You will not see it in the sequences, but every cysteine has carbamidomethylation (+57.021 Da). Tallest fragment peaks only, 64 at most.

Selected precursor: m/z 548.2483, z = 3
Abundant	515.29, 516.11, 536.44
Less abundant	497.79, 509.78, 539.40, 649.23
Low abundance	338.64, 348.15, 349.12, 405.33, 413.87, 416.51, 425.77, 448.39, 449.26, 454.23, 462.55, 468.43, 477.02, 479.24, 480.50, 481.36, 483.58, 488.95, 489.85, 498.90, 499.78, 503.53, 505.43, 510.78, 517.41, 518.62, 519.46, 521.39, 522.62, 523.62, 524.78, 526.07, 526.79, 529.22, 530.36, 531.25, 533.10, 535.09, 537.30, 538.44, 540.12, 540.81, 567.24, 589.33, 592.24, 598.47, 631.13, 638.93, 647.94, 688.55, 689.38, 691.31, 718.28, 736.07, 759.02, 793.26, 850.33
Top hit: RQNS(ph)VQNSGGSVSSR - 99%
Modifications: phosphorylation on S4
Backbone bonds with an ion: 5 of 14
Protein match: N-acyl-phosphatidylethanolamine-hydrolyzing phospholipase D (Napepld, Q8BH82)
Measured neutral mass: 1641.723 Da
Ions assigned:
349.12,y3
497.79,b8²⁺
515.29,prec-H3PO4³⁺
539.40,y11²⁺
567.24,b5-H3PO4
592.24,y6
649.23,y7
793.26,b6
850.33,y9

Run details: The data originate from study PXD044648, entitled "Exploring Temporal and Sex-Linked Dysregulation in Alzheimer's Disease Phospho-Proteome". Sample species: Mus musculus. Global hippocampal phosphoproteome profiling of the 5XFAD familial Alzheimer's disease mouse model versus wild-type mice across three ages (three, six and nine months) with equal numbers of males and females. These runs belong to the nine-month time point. Sample conditions: material: hippocampus; time: 9 months of age; extract: TiO2-enriched phosphopeptides. Enzymatic digestion was performed using trypsin. Precursors were fragmented using CID; instrument: LTQ Orbitrap Elite. Low-resolution MS/MS; allow 0.5 m/z on fragment masses.